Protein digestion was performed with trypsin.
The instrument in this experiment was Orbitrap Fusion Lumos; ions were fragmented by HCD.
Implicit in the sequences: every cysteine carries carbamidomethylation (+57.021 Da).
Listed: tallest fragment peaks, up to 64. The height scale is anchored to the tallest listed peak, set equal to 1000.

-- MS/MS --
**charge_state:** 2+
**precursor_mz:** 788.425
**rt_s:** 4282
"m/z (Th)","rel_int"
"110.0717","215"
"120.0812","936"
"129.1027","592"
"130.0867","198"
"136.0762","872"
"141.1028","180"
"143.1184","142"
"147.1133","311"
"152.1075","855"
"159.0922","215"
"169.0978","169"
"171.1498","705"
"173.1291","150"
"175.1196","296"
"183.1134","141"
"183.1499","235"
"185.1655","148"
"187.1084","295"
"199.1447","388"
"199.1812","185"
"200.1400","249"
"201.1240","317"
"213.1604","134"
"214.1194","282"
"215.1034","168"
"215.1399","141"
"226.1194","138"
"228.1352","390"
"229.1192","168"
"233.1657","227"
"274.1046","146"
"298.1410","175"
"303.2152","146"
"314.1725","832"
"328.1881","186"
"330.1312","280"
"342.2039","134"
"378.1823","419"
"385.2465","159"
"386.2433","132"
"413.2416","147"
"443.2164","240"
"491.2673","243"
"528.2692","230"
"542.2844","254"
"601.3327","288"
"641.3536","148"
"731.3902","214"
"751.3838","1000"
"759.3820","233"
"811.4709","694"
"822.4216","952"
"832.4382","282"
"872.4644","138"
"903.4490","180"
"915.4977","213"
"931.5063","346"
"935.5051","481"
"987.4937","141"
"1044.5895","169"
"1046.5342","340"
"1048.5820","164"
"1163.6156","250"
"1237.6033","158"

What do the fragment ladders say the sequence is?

Converting the precursor at m/z 788.425 (2+) to neutral mass gives 1574.835 Da.

The y series is read from the C-terminus and starts from water plus a proton (19.018):
y1 147.1133: +128.0955 = K
y3 378.1823: +231.0690 = a gap consistent with A + C(+57.02)
y4 491.2673: +113.0850 = L/I
y6 751.3838: +260.1165 = a gap consistent with L/I + M(+15.99), or P + Y
y7 822.4216: +71.0378 = A
y8 935.5051: +113.0835 = L/I
y9 1048.5820: +113.0769 = L/I
y10 1163.6156: +115.0336 = D
Difference between MH+ and the last y ion: 412.23 = a gap, left open

b ladder (N-terminus first), start = proton (1.007):
b2 199.1447: +198.1374 = possibly V + V
b3 314.1725: +115.0278 = D
b4 413.2416: +99.0691 = V
b5 528.2692: +115.0276 = D
b6 641.3536: +113.0844 = L/I

Together the steps give [198.1374 Da]DVDLLA[260.1165 Da]L[231.0690 Da]K, with each open stretch written as its mass. L = Leu or Ile.

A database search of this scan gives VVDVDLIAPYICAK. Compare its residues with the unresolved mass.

198.1374 Da is VV, whose residues add up to 198.137.
260.1165 Da is PY, whose residues add up to 260.116.
231.0690 Da is C(+57.02)A, whose residues add up to 231.068.
Its calculated mass is 1574.838 Da, and the precursor gives 1574.835.

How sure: near certain
Fragment annotation: 751.3838 (y6+), 822.4216 (y7+), 136.0762 (imm. Y), 314.1725 (b3+), 171.1498 (a2+), 129.1027 (y1-H2O+), 935.5051 (y8+), 378.1823 (y3+), 199.1447 (b2+), 201.1240 (y2-NH3+), 147.1133 (y1+), 330.1312 (int. DVD), 1163.6156 (y10+), 200.1400 (y2-H2O+), 491.2673 (y4+), 443.2164 (int. DVDL), 528.2692 (b5+), 130.0867 (y1-NH3+), 328.1881 (int. VDL), 1048.5820 (y9+), 385.2465 (a4+), 641.3536 (b6+), 413.2416 (b4+), 342.2039 (int. DLI)